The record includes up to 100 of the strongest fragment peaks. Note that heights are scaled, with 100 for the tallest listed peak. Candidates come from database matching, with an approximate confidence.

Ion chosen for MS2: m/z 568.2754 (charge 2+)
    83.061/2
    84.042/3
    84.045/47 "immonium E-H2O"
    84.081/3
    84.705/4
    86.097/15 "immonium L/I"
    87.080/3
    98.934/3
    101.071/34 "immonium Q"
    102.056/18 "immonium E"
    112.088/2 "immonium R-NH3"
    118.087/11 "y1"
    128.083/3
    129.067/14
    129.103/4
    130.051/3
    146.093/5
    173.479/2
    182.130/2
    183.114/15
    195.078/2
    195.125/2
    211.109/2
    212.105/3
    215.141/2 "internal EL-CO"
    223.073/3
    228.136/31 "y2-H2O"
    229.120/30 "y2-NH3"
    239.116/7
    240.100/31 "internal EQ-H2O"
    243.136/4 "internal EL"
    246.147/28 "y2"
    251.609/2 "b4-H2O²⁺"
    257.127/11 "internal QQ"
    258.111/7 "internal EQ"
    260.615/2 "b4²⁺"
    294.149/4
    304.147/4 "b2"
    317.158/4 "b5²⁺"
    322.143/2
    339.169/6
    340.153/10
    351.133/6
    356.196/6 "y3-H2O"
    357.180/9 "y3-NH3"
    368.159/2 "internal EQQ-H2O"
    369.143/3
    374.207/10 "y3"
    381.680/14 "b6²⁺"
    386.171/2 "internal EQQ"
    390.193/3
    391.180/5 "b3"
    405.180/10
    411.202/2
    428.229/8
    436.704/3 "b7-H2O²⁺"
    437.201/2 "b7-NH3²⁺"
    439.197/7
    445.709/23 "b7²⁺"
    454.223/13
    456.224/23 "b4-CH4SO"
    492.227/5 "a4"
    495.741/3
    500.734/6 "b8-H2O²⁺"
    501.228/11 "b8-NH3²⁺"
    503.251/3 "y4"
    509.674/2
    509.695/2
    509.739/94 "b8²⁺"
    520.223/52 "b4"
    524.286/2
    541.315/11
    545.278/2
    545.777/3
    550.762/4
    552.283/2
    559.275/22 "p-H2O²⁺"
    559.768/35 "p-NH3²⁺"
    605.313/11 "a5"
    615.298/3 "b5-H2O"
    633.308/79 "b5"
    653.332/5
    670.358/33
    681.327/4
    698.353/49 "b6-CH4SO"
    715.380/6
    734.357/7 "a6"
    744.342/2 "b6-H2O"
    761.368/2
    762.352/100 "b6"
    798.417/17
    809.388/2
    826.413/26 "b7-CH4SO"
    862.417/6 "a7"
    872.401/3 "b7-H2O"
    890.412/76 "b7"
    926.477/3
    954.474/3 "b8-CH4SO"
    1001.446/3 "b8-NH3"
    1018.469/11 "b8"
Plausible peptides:
* RM(ox)SELEQQV 0.99
Elemental formula: C45H78N14O18S; Mass error: +2.0 ppm; Explained intensity: 79%; Bond coverage: 7 of 8; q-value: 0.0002; From protein: X-box-binding protein 1 (XBP1, P17861); Observed mass: 1134.536 Da; Order not shown by the fragments: R1-M2

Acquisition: Species sampled: Homo sapiens. Protease digestion: not performed. Spectra were recorded on Orbitrap Fusion using HCD fragmentation.